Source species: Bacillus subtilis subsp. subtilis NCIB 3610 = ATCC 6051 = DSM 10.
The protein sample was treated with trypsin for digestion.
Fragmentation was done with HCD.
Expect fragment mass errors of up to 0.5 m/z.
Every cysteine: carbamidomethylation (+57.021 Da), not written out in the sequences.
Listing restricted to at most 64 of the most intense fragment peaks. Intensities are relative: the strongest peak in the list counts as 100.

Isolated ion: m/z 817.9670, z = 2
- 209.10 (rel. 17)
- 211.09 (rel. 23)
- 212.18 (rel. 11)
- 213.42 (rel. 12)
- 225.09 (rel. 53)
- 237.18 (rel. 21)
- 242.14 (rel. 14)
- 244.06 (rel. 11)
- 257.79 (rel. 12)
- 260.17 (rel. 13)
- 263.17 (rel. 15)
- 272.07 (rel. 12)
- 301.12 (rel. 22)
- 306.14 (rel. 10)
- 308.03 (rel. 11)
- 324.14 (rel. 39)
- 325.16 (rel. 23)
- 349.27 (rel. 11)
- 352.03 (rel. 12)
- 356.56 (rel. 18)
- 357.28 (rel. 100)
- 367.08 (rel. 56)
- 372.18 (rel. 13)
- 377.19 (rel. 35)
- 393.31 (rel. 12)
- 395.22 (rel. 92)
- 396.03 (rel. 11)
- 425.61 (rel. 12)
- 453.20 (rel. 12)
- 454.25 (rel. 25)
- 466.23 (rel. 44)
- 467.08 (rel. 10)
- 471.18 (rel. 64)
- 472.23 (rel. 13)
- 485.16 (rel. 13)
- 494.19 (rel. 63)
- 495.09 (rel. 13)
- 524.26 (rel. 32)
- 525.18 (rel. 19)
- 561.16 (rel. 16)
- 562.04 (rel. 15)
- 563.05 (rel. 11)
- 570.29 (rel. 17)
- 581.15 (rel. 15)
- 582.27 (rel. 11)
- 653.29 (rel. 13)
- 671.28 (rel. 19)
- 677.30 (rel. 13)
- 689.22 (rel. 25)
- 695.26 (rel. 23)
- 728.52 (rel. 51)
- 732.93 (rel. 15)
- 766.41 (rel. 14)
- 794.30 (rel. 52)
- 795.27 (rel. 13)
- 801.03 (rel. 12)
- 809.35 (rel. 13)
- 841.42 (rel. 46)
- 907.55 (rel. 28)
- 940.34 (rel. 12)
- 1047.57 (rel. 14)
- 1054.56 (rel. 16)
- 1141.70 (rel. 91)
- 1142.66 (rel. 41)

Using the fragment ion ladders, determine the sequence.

With m/z 817.9670 and charge 2+, the precursor has a neutral mass of 1633.919 Da.

y fragments, read from the C-terminus, starting with one water and one proton (19.018):
y2 260.17: +241.15 = a gap consistent with K/Q + L/I
y3 357.28: +97.11 = P
y4 471.18: +113.90 = N
y5 570.29: +99.11 = V
y6 671.28: +100.99 = T
y7 728.52: +57.24 = G
y8 841.42: +112.90 = L/I
y9 940.34: +98.92 = V
y10 1054.56: +114.22 = N
y11 1141.70: +87.14 = S
MH+ exceeds the last y ion by 493.23, corresponding to an open gap

b ladder as read from the N-terminus, with a proton (1.007) as the base:
b? 395.22: +394.21 = an open gap
b? 494.19: +98.97 = V
b? 581.15: +86.96 = S
b? 695.26: +114.11 = N
b? 794.30: +99.04 = V
b? 907.55: +113.25 = L/I

These singly charged ions give only part of the sequence: [394.21 Da]VSNVLGTVNP[241.15 Da]. Mass does not tell L from I, so L stands for either.

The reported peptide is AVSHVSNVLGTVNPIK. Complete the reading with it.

394.21 = AVSH (calculated 394.196)
241.15 = IK (calculated 241.179)
Its calculated mass is 1633.915 Da, and the precursor gives 1633.919.

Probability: 0.99
Peak labels:
357.28: y3+
395.22: b4+
1141.70: y11+
471.18: y4+
494.19: b5+
367.08: a4+
794.30: b8+
728.52: y7+
841.42: y8+
466.23: a5+
1142.66: y11+ isotope
377.19: b4-H2O+
907.55: b9+
454.25: y4-NH3+ or b9++
695.26: b7+
671.28: y6+
570.29: y5+
1054.56: y10+
581.15: b6+
732.93: y14++
242.14: y2-H2O+
1047.57: b11-H2O+
677.30: b7-H2O+
653.29: y6-H2O+
472.23: y4+ isotope
495.09: b5+ isotope
795.27: b8+ isotope
260.17: y2+
940.34: y9+
453.20: y4-H2O+
396.03: b4+ isotope